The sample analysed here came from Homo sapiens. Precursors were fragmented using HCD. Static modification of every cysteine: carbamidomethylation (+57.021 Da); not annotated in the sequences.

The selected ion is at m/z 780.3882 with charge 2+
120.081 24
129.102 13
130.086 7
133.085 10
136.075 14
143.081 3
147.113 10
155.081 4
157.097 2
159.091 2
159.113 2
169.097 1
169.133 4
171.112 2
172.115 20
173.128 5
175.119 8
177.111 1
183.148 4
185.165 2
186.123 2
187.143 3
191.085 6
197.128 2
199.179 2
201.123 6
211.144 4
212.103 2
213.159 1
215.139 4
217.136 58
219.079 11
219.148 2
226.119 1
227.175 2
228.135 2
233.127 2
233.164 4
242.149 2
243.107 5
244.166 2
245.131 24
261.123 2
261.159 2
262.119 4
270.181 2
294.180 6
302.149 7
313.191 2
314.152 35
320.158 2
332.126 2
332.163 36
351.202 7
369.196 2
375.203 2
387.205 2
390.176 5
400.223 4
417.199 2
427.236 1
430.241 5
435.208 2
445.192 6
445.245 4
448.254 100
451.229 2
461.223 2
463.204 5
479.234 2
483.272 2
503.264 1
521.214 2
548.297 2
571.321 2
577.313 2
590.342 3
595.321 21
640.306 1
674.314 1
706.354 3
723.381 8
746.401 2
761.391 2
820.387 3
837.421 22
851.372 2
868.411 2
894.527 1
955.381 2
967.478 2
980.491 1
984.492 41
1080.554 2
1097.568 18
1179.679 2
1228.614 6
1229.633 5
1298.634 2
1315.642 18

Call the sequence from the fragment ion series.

The precursor has m/z 780.3882 and charge 2+, which gives a neutral mass of 1558.762 Da.

y ladder, starting at 19.018 for water plus a proton, read from the C-terminus:
y1 147.113: +128.095 = K
y2 294.180: +147.067 = F
y3 351.202: +57.022 = G
y4 448.254: +97.052 = P
y5 595.321: +147.067 = F
y6 723.381: +128.060 = Q
y7 837.421: +114.040 = N
y8 984.492: +147.071 = F
y9 1097.568: +113.076 = L/I
y10 1228.614: +131.046 = M
y11 1315.642: +87.028 = S
Last y ion to MH+: 244.13 = a mass that would fit F + P, or L/I + M

b series, read from the N-terminus, starting from a proton (1.007):
b2 245.131: +244.124 = a mass that would fit F + P, or L/I + M
b3 332.163: +87.032 = S
b4 463.204: +131.041 = M

Putting the steps together: <gap 244.124>SMLFNQFPGFK. This is not a full sequence. L = Leu or Ile.

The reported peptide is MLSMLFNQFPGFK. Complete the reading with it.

244.124: ML, 244.125 by calculation
The whole peptide comes to 1558.768 Da, against 1558.762 measured.

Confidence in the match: firm
What each peak is: immonium F (120.081), y1-H2O (129.102), y1-NH3 (130.086), y1 (147.113), int. PG (155.081), int. LS-CO (173.128), int. SM-CO (191.085), int. LS (201.123), a2 (217.136), int. SM (219.079), int. LF-CO (233.164), int. NQ (243.107), b2 (245.131), int. LF (261.159), int. FN (262.119), y2 (294.180), int. FPG (302.149), b3-H2O (314.152), b3 (332.163), y3 (351.202), int. LFN (375.203), int. FNQ (390.176), y4-H2O (430.241), a4 (435.208), b4-H2O (445.192), int. LSML (445.245), y4 (448.254), b4 (463.204), int. SMLF (479.234), y5 (595.321), y6-NH3 (706.354), y6 (723.381), y7 (837.421), y8 (984.492), y9-NH3 (1080.554), y9 (1097.568), y10 (1228.614), y11 (1315.642)